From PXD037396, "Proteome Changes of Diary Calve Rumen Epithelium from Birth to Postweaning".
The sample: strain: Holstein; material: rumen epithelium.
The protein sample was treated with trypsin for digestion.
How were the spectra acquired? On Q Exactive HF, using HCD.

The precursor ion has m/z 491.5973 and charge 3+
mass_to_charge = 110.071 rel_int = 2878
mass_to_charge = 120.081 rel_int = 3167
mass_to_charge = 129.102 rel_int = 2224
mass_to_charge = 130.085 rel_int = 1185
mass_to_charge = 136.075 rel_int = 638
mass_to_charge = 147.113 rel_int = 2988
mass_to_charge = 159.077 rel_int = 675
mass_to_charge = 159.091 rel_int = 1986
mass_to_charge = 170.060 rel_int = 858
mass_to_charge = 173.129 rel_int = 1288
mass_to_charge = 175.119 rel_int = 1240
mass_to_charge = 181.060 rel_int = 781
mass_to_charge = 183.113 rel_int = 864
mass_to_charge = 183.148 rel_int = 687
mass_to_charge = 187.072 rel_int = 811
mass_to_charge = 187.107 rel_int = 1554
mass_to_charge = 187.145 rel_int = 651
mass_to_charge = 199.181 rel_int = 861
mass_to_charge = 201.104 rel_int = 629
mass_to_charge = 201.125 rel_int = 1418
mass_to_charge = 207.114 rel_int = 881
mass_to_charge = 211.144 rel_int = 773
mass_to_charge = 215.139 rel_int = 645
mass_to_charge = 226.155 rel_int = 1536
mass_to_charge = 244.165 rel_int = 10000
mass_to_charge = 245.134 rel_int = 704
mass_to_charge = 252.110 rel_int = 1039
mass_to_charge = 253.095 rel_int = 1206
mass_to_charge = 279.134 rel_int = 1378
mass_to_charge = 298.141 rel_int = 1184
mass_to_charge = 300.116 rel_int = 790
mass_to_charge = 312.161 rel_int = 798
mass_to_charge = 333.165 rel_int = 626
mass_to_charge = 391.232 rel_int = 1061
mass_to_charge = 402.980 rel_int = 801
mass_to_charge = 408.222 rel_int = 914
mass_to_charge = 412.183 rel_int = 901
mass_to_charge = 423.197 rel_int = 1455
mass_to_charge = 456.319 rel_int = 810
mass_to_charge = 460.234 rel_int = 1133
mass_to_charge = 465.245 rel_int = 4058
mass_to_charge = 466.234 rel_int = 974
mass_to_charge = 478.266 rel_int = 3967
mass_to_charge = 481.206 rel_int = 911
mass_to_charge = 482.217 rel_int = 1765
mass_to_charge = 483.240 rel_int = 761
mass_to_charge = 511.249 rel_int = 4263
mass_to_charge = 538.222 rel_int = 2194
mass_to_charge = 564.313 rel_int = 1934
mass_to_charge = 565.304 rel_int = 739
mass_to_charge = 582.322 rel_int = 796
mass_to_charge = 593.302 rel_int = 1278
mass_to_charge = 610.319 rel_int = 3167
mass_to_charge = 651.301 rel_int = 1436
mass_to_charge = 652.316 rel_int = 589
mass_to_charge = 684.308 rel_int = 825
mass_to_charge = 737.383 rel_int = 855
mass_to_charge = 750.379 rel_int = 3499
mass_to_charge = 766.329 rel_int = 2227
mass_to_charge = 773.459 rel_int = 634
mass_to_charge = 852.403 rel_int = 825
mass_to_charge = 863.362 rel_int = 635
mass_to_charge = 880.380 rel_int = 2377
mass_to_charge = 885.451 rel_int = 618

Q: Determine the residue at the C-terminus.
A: Lysine [K].

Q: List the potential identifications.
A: VPAENVLGEVGGGFK
Estimated confidence: almost certain, 99%

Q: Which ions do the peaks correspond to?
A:
- y1, 147.11
- y4, 408.22
- y5, 465.25
- y6, 564.31
- y8, 750.38
- b5, 511.25
- b6, 610.32
- y1-H2O, 129.10
- y1-NH3, 130.09
- a6, 582.32
- int PAE, 298.14
- int PAEN, 412.18
- immonium F, 120.08

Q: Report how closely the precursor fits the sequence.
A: Calculated m/z: 491.5963; error: +2.0 ppm.

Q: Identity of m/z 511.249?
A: Ion: b5. m/z: 511.249. Corresponds to the first 5 residues (VPAEN), charge 1+.